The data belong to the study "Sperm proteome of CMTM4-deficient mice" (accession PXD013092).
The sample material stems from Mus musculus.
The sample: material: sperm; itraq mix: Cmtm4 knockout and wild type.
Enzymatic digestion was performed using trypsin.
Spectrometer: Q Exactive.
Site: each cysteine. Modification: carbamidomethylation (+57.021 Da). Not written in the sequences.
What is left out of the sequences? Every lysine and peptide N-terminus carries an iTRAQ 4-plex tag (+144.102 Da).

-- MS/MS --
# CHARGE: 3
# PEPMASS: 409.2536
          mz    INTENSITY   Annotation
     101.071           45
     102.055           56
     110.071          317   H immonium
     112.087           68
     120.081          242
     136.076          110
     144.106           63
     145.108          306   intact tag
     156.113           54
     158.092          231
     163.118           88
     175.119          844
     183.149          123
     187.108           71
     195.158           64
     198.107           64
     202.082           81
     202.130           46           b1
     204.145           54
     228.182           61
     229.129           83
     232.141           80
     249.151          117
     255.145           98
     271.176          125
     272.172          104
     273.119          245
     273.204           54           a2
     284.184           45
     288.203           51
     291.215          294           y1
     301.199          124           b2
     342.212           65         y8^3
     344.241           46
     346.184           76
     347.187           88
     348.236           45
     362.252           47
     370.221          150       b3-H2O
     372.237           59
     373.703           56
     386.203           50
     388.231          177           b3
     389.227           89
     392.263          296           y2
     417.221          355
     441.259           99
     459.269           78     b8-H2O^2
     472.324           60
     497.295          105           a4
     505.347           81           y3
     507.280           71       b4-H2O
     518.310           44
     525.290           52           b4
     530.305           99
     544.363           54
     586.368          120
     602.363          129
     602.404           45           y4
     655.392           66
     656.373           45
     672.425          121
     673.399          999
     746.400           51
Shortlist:
#1 GVSHVPITK (prob. 99%)
Modified residues: only the fixed ones
Calculated monoisotopic mass: 1224.7434 Da
Mass error: -3.6 ppm
Bond coverage: 8 of 8
Protein match: Golgi associated RAB2 interactor family member 4 (Garin4, B7XG49)
Species: Mus musculus
Order not fixed by the main ion series: none